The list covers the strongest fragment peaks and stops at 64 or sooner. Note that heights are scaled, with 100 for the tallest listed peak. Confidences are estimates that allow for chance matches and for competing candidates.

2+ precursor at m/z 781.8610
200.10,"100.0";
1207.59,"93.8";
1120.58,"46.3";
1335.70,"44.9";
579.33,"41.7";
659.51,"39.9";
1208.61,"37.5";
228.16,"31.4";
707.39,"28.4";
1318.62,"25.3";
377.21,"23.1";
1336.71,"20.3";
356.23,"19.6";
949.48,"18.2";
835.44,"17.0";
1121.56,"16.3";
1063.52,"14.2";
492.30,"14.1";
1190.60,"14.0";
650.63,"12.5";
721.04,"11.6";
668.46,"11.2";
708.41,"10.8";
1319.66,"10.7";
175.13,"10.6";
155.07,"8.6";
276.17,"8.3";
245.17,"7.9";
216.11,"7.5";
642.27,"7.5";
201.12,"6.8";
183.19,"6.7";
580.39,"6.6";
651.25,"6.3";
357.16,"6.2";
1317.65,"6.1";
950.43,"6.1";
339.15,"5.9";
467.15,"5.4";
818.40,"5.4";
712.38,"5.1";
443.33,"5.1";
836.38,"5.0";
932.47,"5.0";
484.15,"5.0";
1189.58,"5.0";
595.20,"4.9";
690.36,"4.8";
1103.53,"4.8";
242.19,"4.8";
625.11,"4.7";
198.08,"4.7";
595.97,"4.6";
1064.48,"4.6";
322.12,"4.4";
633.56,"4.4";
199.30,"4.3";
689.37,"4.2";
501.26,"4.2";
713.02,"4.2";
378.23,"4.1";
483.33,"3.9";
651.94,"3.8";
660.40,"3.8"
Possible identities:
* NIQSGNNQQSDTTR [near certain]
Elemental formula: C59H99N23O27
Monoisotopic mass: 1561.7081 Da
Explained intensity: 84%
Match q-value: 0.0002
Protein: Uncharacterized protein (Ccel_2019, B8I3M2)
Organism: Ruminiclostridium cellulolyticum
Precursor neutral mass: 1561.707 Da
Annotation:
200.10,"100.0" a2;
1207.59,"93.8" y11;
1120.58,"46.3" y10;
1335.70,"44.9" y12;
579.33,"41.7" y5;
659.51,"39.9" y12-H2O++;
1208.61,"37.5" y11 isotope;
228.16,"31.4" b2;
707.39,"28.4" y6;
1318.62,"25.3" y12-NH3;
377.21,"23.1" y3;
1336.71,"20.3" y12 isotope;
356.23,"19.6" b3;
949.48,"18.2" y8;
835.44,"17.0" y7;
1121.56,"16.3" y10 isotope;
1063.52,"14.2" y9;
492.30,"14.1" y4;
1190.60,"14.0" y11-NH3;
650.63,"12.5" ?;
721.04,"11.6" ?;
668.46,"11.2" y12++;
708.41,"10.8" y6 isotope;
1319.66,"10.7" y12-NH3 isotope;
175.13,"10.6" y1;
155.07,"8.6" ?;
276.17,"8.3" y2;
245.17,"7.9" ?;
216.11,"7.5" ?;
642.27,"7.5" ?;
201.12,"6.8" ?;
183.19,"6.7" ?;
580.39,"6.6" y5 isotope;
651.25,"6.3" ?;
357.16,"6.2" b3 isotope;
1317.65,"6.1" y12-H2O;
950.43,"6.1" y8 isotope;
339.15,"5.9" b3-NH3;
467.15,"5.4" ?;
818.40,"5.4" y7-NH3;
712.38,"5.1" ?;
443.33,"5.1" b4;
836.38,"5.0" y7 isotope;
932.47,"5.0" y8-NH3;
484.15,"5.0" ?;
1189.58,"5.0" y11-H2O;
595.20,"4.9" ?;
690.36,"4.8" y6-NH3;
1103.53,"4.8" y10-NH3;
242.19,"4.8" ?;
625.11,"4.7" ?;
198.08,"4.7" ?;
595.97,"4.6" ?;
1064.48,"4.6" y9 isotope;
322.12,"4.4" ?;
633.56,"4.4" ?;
199.30,"4.3" ?;
689.37,"4.2" y6-H2O;
501.26,"4.2" ?;
713.02,"4.2" ?;
378.23,"4.1" y3 isotope;
483.33,"3.9" b5-NH3;
651.94,"3.8" ?;
660.40,"3.8" ?

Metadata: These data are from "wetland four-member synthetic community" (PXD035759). The sample: organism: Ruminiclostridium cellulolyticum + Desulfovibrio vulgaris + Methanospirillum hungatei + Methanosaeta concilii; strain: H10 + Hildenborough + JF-1 + GP6; material: cells (quad-culture cell pellet); medium: modified VM medium with 10 g/L cellulose. The sample was digested using trypsin. Fragmentation by HCD; spectra measured on LTQ Orbitrap Elite. Fragments were measured at unit resolution, so match them within 0.5 m/z.